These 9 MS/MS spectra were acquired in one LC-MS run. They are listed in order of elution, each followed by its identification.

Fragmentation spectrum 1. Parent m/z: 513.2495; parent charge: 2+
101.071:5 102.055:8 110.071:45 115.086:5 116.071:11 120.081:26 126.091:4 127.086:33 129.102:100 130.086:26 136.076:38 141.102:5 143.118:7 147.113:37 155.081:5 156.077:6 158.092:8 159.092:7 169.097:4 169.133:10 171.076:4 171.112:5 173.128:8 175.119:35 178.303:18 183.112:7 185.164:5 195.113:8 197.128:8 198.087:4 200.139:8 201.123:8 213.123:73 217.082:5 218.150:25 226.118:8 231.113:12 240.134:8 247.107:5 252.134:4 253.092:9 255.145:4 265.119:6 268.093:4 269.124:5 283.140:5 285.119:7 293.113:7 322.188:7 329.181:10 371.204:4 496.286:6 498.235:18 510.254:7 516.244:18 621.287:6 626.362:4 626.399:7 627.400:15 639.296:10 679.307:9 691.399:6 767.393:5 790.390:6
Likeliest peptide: (pyro)-QFKEYEAK, 99%
Modifications: cyclisation to pyroglutamate on the N-terminus
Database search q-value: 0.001
Source protein: V-type proton ATPase subunit G (O3P69_006955, A0AAW0V4V7)
Organism: Scylla paramamosain
Assigned peaks: y1 = 147.113, y2 = 218.150, y4 = 510.254, y5 = 639.296, y6 = 767.393, b4 = 516.244, b5 = 679.307, y1-H2O = 129.102, y1-NH3 = 130.086, y2-H2O = 200.139, y2-NH3 = 201.123, y3-H2O = 329.181, y5-H2O = 621.287, b4-H2O = 498.235, a2 = 231.113, Q immonium = 101.071, E immonium = 102.055, F immonium = 120.081, Y immonium = 136.076

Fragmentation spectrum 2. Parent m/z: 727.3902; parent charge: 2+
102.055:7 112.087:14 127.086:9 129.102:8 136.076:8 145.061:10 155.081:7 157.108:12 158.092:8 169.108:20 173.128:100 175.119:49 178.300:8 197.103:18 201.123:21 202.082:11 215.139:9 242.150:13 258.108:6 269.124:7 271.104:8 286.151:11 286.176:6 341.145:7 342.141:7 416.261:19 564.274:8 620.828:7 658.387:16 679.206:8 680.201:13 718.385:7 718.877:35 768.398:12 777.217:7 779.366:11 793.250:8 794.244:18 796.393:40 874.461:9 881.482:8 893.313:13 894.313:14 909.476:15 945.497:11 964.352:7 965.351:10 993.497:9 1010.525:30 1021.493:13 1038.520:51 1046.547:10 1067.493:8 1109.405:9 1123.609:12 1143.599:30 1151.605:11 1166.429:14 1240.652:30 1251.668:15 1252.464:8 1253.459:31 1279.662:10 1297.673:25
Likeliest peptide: RGPPTASELELQR, 99%
Modifications: none
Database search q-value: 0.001
Source protein: Uncharacterized protein (O3P69_009409, A0AAW0SVB2)
Organism: Scylla paramamosain
Assigned peaks: y1 = 175.119, y3 = 416.261, y5 = 658.387, y7 = 874.461, y8 = 945.497, y9 = 1046.547, y10 = 1143.599, y11 = 1240.652, y11++ = 620.828, y12 = 1297.673, b8 = 796.393, b9 = 909.476, b10 = 1038.520, b11 = 1151.605, b12 = 1279.662, y1-H2O = 157.108, y1-NH3 = 158.092, y2-NH3 = 286.151, b2-NH3 = 197.103, b8-NH3 = 779.366, b10-NH3 = 1021.493, a8 = 768.398, a9 = 881.482, a10 = 1010.525, a11 = 1123.609, a12 = 1251.668, p-H2O++ = 718.385, p-NH3++ = 718.877, int(GP-CO) = 127.086, int(GP) = 155.081, int(LQ) = 242.150, E immonium = 102.055, R-NH3 immonium = 112.087

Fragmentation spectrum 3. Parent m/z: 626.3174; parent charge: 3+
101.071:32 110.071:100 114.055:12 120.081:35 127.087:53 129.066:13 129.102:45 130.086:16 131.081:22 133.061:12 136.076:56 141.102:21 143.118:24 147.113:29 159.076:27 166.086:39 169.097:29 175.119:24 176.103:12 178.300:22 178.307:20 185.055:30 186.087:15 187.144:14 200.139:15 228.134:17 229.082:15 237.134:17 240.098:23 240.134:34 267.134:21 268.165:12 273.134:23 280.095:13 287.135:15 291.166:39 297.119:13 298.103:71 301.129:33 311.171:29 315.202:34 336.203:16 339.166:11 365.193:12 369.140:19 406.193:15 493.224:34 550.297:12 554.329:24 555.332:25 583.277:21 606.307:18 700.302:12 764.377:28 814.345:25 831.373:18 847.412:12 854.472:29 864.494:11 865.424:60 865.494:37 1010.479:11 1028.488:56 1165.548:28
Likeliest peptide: TGQQVVVHYTGTLSDGSK, 99%
Modifications: none
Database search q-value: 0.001
Source protein: peptidylprolyl isomerase (O3P69_008059, A0AAW0T1M4)
Organism: Scylla paramamosain
Assigned peaks: y1 = 147.113, y3 = 291.166, y4 = 406.193, y5 = 493.224, y6 = 606.307, y8 = 764.377, y9 = 865.424, y10 = 1028.488, y11 = 1165.548, y11++ = 583.277, b2 = 159.076, b3 = 287.135, y1-H2O = 129.102, y1-NH3 = 130.086, y9-H2O = 847.412, y10-H2O = 1010.479, a2 = 131.081, int(VVH) = 336.203, Q immonium = 101.071, H immonium = 110.071, Y immonium = 136.076

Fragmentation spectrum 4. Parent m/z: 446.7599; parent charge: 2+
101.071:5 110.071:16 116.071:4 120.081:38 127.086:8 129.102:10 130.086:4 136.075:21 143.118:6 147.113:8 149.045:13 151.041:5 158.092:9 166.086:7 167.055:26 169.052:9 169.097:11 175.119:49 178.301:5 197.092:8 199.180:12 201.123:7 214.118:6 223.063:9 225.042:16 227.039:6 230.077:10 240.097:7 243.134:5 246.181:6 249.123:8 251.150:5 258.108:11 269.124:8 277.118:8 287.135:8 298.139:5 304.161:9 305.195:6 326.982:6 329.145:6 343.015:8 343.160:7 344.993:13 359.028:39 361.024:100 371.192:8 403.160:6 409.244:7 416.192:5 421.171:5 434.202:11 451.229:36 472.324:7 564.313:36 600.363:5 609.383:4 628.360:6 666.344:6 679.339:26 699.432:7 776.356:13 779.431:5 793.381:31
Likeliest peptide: ILEQYVK, 90%
Modifications: none
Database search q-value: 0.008
Source protein: protein-glutamine gamma-glutamyltransferase (O3P69_015979, A0AAW0T978)
Organism: Scylla paramamosain
Assigned peaks: y1 = 147.113, y2 = 246.181, y3 = 409.244, y5 = 666.344, y6 = 779.431, y1-H2O = 129.102, y1-NH3 = 130.086, a2 = 199.180, Q immonium = 101.071, Y immonium = 136.075

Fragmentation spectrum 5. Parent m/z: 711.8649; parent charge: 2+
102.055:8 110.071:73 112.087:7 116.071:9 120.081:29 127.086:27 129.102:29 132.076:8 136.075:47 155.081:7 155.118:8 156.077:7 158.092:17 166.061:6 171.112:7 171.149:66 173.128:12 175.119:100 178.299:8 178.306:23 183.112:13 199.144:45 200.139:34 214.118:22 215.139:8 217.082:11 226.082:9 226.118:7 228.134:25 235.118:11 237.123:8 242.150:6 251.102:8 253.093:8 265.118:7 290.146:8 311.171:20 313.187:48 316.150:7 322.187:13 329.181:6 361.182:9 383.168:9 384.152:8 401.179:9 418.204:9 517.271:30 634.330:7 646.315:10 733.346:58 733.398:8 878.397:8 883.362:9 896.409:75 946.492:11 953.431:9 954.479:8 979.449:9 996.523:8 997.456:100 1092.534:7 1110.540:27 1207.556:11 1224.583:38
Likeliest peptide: VVNLTYSEVQDR, 99%
Modifications: none
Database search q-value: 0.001
Assigned peaks: y1 = 175.119, y2 = 290.146, y3 = 418.204, y4 = 517.271, y5 = 646.315, y6 = 733.346, y7 = 896.409, y8 = 997.456, y9 = 1110.540, y10 = 1224.583, b2 = 199.144, b3 = 313.187, y1-NH3 = 158.092, y3-NH3 = 401.179, y7-H2O = 878.397, y8-H2O = 979.449, y9-H2O = 1092.534, y10-NH3 = 1207.556, a2 = 171.149, int(NL-CO) = 200.139, int(VN) = 214.118, int(LT) = 215.139, int(SE) = 217.082, int(NL) = 228.134, int(TY-CO) = 237.123, int(YS) = 251.102, int(TY) = 265.118, int(NLT-H2O) = 311.171, int(SEV) = 316.150, int(NLT) = 329.181, E immonium = 102.055, R-NH3 immonium = 112.087, Y immonium = 136.075

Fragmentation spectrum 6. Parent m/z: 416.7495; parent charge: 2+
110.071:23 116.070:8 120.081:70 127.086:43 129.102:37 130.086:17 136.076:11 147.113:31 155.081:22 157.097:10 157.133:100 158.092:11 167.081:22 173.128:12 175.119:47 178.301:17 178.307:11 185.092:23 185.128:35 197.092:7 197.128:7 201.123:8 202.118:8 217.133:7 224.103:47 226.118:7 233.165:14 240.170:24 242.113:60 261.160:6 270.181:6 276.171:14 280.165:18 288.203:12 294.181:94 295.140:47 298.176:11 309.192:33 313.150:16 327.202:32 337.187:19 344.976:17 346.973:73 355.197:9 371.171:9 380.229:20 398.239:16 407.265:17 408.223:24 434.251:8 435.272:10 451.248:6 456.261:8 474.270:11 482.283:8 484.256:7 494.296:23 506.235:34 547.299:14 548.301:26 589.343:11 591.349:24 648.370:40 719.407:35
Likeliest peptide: LAGPSIFK, 99%
Modifications: none
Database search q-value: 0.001
Source protein: separase (O3P69_008877, A0AAW0TS28)
Organism: Scylla paramamosain
Assigned peaks: y1 = 147.113, y2 = 294.181, y3 = 407.265, y4 = 494.296, y5 = 591.349, y6 = 648.370, y7 = 719.407, b2 = 185.128, y1-H2O = 129.102, y1-NH3 = 130.086, y2-H2O = 276.171, b5-H2O = 408.223, a2 = 157.133, int(GPS-H2O) = 224.103, int(AGP) = 226.118, int(GPS) = 242.113, int(PSI-H2O) = 280.165, int(PSI) = 298.176, int(AGPS) = 313.150, int(GPSI) = 355.197, F immonium = 120.081

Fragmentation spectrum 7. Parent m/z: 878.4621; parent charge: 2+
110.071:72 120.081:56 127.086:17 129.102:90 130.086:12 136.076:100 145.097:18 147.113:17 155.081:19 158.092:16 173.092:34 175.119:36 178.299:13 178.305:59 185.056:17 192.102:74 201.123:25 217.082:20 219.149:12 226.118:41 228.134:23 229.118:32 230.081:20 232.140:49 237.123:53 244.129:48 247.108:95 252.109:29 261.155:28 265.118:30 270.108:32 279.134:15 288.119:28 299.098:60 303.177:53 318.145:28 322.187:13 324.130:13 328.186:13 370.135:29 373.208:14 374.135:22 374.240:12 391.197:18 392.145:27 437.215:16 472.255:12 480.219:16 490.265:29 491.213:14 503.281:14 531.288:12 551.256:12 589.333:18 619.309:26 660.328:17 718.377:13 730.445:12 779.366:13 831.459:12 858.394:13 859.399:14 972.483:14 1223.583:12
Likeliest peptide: YTATDIVFDKVEINK, 90%
Modifications: none
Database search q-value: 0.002
Assigned peaks: y1 = 147.113, y2 = 261.155, y3 = 374.240, y4 = 503.281, y6 = 730.445, b2 = 265.118, y1-H2O = 129.102, y1-NH3 = 130.086, y2-NH3 = 244.129, b2-H2O = 247.108, b3-H2O = 318.145, a2 = 237.123, int(ATD-H2O) = 270.108, int(ATD) = 288.119, int(DIV) = 328.186, int(FDK) = 391.197, int(VFDK) = 490.265, F immonium = 120.081, Y immonium = 136.076

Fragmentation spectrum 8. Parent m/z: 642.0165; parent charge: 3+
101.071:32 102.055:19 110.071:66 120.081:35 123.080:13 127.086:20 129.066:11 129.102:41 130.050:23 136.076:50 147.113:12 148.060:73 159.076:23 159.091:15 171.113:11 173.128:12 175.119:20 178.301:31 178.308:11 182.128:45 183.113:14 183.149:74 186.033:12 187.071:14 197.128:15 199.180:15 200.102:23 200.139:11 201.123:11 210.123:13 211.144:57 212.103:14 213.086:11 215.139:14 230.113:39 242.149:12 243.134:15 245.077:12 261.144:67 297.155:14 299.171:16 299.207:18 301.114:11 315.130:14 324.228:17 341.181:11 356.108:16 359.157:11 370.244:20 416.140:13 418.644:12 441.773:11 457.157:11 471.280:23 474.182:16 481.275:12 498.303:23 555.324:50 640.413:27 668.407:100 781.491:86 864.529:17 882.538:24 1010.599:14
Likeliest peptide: KAVAQGLITQEDAQPLLE, 99%
Modifications: none
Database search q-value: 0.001
Assigned peaks: y1 = 148.060, y2 = 261.144, y4 = 471.280, b2 = 200.139, b3 = 299.207, b4 = 370.244, b5 = 498.303, b6 = 555.324, b7 = 668.407, b8 = 781.491, b9 = 882.538, b9++ = 441.773, b10 = 1010.599, y1-H2O = 130.050, y2-H2O = 243.134, b2-H2O = 182.128, b2-NH3 = 183.113, b5-NH3 = 481.275, b9-H2O = 864.529, a7 = 640.413, int(DA-CO) = 159.076, int(AV) = 171.113, int(PL-CO) = 183.149, int(DA) = 187.071, int(IT-H2O) = 197.128, int(AQ) = 200.102, int(PL) = 211.144, int(TQ-H2O) = 212.103, int(IT) = 215.139, int(TQ) = 230.113, int(AVA) = 242.149, int(ED) = 245.077, int(AQP) = 297.155, int(VAQ) = 299.171, int(DAQ) = 315.130, int(PLL) = 324.228, int(TQE) = 359.157, int(TQED) = 474.182, Q immonium = 101.071, E immonium = 102.055

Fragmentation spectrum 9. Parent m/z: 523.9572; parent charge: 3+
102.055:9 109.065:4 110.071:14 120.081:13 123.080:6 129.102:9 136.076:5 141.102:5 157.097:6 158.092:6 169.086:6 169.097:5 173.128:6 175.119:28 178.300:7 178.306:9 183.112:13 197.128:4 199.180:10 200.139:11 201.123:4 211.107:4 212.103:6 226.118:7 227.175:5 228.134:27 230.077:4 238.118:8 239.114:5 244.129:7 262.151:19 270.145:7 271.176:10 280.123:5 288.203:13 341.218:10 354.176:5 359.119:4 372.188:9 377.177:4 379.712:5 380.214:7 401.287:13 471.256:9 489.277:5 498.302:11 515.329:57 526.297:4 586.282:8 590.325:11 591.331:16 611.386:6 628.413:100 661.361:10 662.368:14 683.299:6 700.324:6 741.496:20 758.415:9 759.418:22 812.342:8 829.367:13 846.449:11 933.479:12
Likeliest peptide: DKQVDNEILNILR, 99%
Modifications: none
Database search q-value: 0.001
Source protein: NADH dehydrogenase [ubiquinone] 1 beta subcomplex subunit 10 (O3P69_006029, A0AAW0U4H6)
Organism: Scylla paramamosain
Assigned peaks: y1 = 175.119, y2 = 288.203, y3 = 401.287, y4 = 515.329, y5 = 628.413, y6 = 741.496, b2 = 244.129, b3 = 372.188, b4 = 471.256, b5 = 586.282, b6 = 700.324, b7 = 829.367, y1-NH3 = 158.092, y2-NH3 = 271.176, y4-NH3 = 498.302, y5-NH3 = 611.386, y10-NH3++ = 591.331, b2-H2O = 226.118, b3-H2O = 354.176, b6-NH3 = 683.299, b7-NH3 = 812.342, int(IL-CO) = 199.180, int(QV-CO) = 200.139, int(IL) = 227.175, int(QV) = 228.134, int(DN) = 230.077, int(ILN) = 341.218, int(DNE) = 359.119, E immonium = 102.055

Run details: The sample was taken from Scylla paramamosain. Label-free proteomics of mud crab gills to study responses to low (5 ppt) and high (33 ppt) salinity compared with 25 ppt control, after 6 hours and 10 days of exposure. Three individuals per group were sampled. Enzymatic digestion was performed using trypsin. Instrument: Orbitrap Fusion Lumos (fragmentation by HCD).